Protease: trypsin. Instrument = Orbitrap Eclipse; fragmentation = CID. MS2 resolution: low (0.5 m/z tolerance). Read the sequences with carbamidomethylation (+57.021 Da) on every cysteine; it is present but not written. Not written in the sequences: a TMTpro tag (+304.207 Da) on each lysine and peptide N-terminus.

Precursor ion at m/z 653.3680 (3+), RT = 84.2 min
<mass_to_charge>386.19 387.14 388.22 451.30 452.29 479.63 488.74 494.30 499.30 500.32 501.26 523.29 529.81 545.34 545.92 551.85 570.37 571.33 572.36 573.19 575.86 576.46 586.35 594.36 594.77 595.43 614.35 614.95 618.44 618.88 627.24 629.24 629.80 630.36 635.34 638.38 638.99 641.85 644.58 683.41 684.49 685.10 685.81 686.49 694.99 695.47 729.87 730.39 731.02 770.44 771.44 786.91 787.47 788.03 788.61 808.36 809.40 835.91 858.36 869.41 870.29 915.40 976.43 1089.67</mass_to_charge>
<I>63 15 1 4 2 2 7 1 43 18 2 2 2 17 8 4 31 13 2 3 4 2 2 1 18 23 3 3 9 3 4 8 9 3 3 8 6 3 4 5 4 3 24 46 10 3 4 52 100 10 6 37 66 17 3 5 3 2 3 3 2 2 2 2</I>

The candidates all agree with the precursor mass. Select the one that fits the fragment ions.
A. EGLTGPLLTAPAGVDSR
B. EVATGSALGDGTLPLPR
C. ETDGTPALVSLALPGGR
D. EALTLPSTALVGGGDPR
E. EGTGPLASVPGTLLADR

Select C (ETDGTPALVSLALPGGR). How many b and y ions does each candidate match? 2 for A, 2 for B, 10 for C, 5 for D and 1 for E.

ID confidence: 0.99
Peak identities:
* 386.19 = y4
* 499.30 = y5
* 570.37 = y6
* 683.41 = y7
* 770.44 = y8
* 869.41 = y9
* 575.86 = y12 2+
* 808.36 = b5
* 1089.67 = b8
* 545.34 = b8 2+
* 594.77 = b9 2+
* 638.38 = b10 2+
* 694.99 = b11 2+
* 730.39 = b12 2+
* 786.91 = b13 2+
* 685.81 = b11-H2O 2+
* 629.80 = b10-H2O 2+ or b10-NH3 2+
* 387.14 = y4 M+1
* 500.32 = y5 M+1
* 571.33 = y6 M+1
* 771.44 = y8 M+1
* 809.40 = b5 M+1
* 870.29 = y9 M+1